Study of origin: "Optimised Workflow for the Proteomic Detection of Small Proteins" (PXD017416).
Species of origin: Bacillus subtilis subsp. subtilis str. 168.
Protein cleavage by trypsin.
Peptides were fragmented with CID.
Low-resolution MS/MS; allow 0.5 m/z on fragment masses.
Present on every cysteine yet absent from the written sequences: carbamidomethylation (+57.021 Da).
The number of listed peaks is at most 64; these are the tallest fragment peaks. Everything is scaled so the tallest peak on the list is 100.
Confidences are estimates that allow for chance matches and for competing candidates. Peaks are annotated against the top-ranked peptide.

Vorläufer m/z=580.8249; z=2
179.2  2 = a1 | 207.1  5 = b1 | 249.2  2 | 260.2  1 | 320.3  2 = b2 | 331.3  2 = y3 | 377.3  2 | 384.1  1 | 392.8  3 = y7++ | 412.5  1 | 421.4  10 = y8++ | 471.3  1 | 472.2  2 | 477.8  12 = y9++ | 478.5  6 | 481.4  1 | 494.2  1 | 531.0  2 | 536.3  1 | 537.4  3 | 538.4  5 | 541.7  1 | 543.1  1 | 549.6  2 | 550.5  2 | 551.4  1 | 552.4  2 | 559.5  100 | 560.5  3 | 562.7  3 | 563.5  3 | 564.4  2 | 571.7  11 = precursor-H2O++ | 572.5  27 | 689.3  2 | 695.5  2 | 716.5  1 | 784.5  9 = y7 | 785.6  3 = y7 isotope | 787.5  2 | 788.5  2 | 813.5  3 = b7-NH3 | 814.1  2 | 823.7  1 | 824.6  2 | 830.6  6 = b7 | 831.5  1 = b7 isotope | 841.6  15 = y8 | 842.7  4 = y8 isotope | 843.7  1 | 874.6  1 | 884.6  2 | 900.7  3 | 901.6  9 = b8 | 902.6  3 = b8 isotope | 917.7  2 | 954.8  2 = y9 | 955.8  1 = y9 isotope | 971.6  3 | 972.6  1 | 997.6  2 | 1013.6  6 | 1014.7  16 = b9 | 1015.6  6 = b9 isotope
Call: [+43.0058]-YLGPAREAIK
Reliability: 0.90
PTMs: carbamylation on the N-terminus | Chemical formula: C52H85N15O15 | Precursor mass error: +0.2 ppm | Share of listed intensity explained: 37% | Cleavages seen: 6 of 9 | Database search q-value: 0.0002 | Protein match: Probable fructose-bisphosphate aldolase (fbaA, P13243) | Residues: 260-269 | Organism: Bacillus subtilis | Neutral mass: 1159.635 Da | Stretches of unproven order: P4-E7